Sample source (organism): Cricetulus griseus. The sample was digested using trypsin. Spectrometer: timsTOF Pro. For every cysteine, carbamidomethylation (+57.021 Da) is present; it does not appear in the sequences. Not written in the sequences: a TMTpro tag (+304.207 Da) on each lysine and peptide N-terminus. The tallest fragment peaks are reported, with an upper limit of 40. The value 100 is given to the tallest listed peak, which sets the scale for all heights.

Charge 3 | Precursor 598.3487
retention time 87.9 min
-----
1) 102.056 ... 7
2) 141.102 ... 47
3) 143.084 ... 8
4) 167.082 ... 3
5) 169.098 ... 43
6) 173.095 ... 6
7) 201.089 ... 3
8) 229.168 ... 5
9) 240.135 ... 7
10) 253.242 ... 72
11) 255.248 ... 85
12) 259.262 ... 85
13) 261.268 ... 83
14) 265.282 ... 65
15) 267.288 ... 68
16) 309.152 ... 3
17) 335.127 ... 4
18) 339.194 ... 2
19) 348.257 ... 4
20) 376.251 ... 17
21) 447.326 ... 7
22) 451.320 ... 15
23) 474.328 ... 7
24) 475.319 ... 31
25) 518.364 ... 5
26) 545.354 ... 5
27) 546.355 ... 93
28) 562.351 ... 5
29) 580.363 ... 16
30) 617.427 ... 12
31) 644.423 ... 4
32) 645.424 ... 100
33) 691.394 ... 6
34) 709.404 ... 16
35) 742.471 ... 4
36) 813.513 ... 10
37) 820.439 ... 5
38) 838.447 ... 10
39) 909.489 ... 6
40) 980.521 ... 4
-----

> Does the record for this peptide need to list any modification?
Modifications to report: none.

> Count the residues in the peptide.
Residue count: 12.

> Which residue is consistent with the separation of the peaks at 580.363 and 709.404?
Difference 129.041, in line with glutamate (E) (residue mass 129.043).

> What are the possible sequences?
AVAVPAAAEEEK (confident, 99%)

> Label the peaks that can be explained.
b4 = 645.424; b3 = 546.355; b2 = 475.319; b1 = 376.251; y3 = 709.404; y2 = 580.363; y1 = 451.320; a4 = 617.427; b6 = 813.513; y4 = 838.447; internal-PAA = 240.135; imm. E = 102.056; a2 = 447.326; y5 = 909.489; y3-H2O = 691.394; y4-H2O = 820.439; a3 = 518.364; y2-H2O = 562.351; a1 = 348.257; y6 = 980.521; b5 = 742.471